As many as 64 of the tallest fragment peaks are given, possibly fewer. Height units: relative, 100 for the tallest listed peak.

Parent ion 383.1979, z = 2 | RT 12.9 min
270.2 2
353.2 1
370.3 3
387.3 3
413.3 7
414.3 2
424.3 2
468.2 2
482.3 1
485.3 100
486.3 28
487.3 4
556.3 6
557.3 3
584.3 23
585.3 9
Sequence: GRVGDVY
Estimated probability: 0.98
Modified residues: none | Formula: C33H52N10O11 | Order taken from the database: G1-G4
Peak labels:
b4	370.3
b5	485.3
b6	584.3
a6	556.3
b5 isotope	486.3
b6 isotope	585.3

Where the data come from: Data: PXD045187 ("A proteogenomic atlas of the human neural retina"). Sample species: Homo sapiens. Sample details: material: neural retina; clinical group: healthy (no visual impairment). The sample was digested using chymotrypsin. The peptides were measured on timsTOF Pro 2. MS2 resolution: low (0.5 m/z tolerance).